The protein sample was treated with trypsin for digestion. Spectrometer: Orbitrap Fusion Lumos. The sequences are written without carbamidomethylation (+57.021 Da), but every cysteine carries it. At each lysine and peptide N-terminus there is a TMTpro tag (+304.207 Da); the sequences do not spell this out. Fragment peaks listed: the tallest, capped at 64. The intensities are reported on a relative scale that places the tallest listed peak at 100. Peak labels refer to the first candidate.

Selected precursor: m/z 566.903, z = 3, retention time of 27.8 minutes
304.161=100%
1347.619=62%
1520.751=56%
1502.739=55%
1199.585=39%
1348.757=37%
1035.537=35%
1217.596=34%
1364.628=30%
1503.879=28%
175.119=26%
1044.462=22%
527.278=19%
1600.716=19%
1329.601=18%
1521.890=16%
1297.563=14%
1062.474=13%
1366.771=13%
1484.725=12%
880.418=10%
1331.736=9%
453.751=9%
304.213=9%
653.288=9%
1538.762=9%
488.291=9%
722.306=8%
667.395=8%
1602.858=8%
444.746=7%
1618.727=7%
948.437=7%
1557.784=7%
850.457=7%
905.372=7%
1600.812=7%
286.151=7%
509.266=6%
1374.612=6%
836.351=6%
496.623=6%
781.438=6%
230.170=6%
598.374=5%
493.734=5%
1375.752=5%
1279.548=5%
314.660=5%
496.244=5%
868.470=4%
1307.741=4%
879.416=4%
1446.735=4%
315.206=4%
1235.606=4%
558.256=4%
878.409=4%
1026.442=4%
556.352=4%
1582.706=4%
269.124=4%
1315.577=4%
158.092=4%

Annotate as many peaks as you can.
158.092 y(1)-NH3, 175.119 y(1), 286.151 y(2)-H2O, 304.161 y(2), 598.374 b(2), 653.288 y(5), 667.395 b(3)-H3PO4, 722.306 y(6)-H3PO4, 781.438 b(4)-H3PO4, 836.351 y(7)-H3PO4, 879.416 b(4), 948.437 b(5)-H3PO4, 1297.563 b(8)-H3PO4

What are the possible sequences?
HRS(ph)NS(ph)FSDER
Confidence in the match: very likely, 90%
Lower-ranked matches: HRS(ph)NSFS(ph)DER [long shot, 5%]
Positional isomers that this scan does not fully resolve.

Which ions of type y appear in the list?
y1, y2 and y5.